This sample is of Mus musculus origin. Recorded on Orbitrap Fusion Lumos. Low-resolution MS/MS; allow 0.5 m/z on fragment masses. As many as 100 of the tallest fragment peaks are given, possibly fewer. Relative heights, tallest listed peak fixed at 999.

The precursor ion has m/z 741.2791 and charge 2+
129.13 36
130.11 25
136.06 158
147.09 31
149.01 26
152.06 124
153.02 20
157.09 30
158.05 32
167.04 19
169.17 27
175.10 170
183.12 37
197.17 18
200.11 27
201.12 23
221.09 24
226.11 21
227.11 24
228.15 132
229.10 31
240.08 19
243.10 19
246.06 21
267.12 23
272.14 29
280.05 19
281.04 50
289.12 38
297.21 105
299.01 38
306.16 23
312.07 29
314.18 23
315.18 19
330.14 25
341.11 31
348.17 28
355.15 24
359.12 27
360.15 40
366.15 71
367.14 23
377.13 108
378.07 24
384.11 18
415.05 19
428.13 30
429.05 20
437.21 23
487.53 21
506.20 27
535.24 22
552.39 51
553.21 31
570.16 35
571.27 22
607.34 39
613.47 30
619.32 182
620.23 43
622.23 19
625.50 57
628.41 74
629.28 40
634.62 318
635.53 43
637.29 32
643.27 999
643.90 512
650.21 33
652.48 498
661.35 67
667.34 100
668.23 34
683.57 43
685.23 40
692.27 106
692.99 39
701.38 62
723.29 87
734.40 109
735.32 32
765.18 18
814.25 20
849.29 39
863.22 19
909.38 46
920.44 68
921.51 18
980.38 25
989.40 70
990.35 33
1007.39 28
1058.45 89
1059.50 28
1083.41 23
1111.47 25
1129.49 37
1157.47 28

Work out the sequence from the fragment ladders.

Precursor: m/z 741.2791; charge: 2+; neutral mass: 1480.544 Da.

y ions in order from the C-terminus, measured from water plus a proton (19.018):
y1 175.10: +156.08 = R
y2 306.16: +131.06 = M
y4 506.20: +200.04 = a gap that could be A + E, or C + P, or L/I + S, or T + V
y5 619.32: +113.12 = L/I
y6 734.40: +115.08 = D
y7 849.29: +114.89 = D
y8 920.44: +71.15 = A
From the last y ion to the whole peptide (MH+): 561.11 = a stretch of undetermined residues

Series: b; read from: N-terminus; start: a proton (1.007):
b2 228.15: +227.14 = a gap that could be A + R, or K/Q + V, or L/I + N
b 863.22: +635.07 = a stretch of undetermined residues

The complement of y 920.44 lies 333.97 from b 228.15: a stretch of undetermined residues

These steps get as far as [gap 227.14][gap 333.97]ADDL[gap 200.04]MR, leaving the gaps open. L is written for L/I.

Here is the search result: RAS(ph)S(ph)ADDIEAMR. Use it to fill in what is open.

227.14 = RA (calculated 227.138)
333.97 = S(ph)S(ph) (calculated 333.997)
200.04 = EA (calculated 200.080)
Peptide mass: 1480.542 Da (calculated).

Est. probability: 0.99
Assigned peaks: 619.32 (y5), 175.10 (y1), 228.15 (b2), 734.40 (y6), 377.13 (b3-H2O or y3), 692.27 (parent-H3PO4 2+), 297.21 (b3-H3PO4), 989.40 (y9-H3PO4), 920.44 (y8), 620.23 (y5 isotope), 360.15 (y3-NH3), 849.29 (y7), 289.12 (y2-NH3), 129.13 (a1), 990.35 (y9-H3PO4 isotope), 650.21 (b6-H3PO4), 735.32 (y6 isotope), 158.05 (y1-NH3), 157.09 (y1-H2O), 1007.39 (b9-H3PO4), 200.11 (a2), 506.20 (y4), 306.16 (y2), 535.24 (b5-H3PO4), 863.22 (b7), 765.18 (b7-H3PO4), 921.51 (y8 isotope)